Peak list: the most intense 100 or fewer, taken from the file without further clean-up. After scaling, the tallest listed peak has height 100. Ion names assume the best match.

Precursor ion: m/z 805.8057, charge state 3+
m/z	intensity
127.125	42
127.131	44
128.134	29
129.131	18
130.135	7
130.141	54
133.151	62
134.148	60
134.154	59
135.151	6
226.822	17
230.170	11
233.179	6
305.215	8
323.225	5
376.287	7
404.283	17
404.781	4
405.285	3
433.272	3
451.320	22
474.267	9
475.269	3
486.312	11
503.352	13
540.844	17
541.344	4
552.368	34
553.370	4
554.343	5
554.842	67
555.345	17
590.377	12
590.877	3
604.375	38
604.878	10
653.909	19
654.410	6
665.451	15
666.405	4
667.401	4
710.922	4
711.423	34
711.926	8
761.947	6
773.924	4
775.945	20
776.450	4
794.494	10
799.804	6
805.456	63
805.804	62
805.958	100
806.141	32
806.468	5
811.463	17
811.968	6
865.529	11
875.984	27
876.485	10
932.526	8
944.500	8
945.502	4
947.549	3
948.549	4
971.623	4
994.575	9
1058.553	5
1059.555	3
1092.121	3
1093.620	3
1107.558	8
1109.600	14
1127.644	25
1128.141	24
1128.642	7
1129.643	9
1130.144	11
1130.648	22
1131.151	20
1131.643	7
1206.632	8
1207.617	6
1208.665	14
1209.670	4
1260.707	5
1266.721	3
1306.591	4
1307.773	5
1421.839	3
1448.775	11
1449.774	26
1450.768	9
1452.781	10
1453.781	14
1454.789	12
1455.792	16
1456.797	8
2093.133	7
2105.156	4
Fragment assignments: 451.320 is y1, 552.368 is y2, 665.451 is y3, 794.494 is y4, 865.529 is y5, 433.272 is y5 2+, 994.575 is y6, 1109.600 is y7, 1208.665 is y8, 971.623 is b3, 486.312 is b3 2+, 554.842 is b4 2+, 604.375 is b5 2+, 653.909 is b6 2+, 1421.839 is b7, 711.423 is b7 2+, 775.945 is b8 2+, 811.463 is b9 2+, 875.984 is b10 2+, 932.526 is b11 2+, 799.804 is prec-H2O 3+, 805.804 is prec 3+, 305.215 is cleaved tag, 127.125 is reporter ion, 127.131 is reporter ion, 128.134 is reporter ion, 129.131 is reporter ion, 130.135 is reporter ion, 130.141 is reporter ion, 133.151 is reporter ion, 134.148 is reporter ion, 134.154 is reporter ion, 135.151 is reporter ion, 553.370 is y2 13C, 555.345 is b4 2+ 13C, 604.878 is b5 2+ 13C, 654.410 is b6 2+ 13C, 711.926 is b7 2+ 13C, 776.450 is b8 2+ 13C, 806.141 is prec 3+ 13C, 806.468 is prec 3+ 13C2, 811.968 is b9 2+ 13C, 876.485 is b10 2+ 13C, 1209.670 is y8 13C
Top hit: (+304.21)-K(+304.21)AYHVVDEAELTK(+304.21) [0.99]
Formula: C91[13C]21H182N20[15N]6O31 | Theoretical neutral mass: 2414.3991 Da | Precursor error: -1.6 ppm | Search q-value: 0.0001 | Residues whose order the peaks leave open: K1-Y3
Probable co-eluting peptide: (+304.21)-VVYGGYDTK(+304.21)/2 at m/z 805.46, with 503.352 is b2, 944.500 is y6, 1058.553 is b7, 1107.558 is y7, 1206.632 is y8

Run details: Digest: trypsin. Which instrument? Orbitrap Fusion Lumos.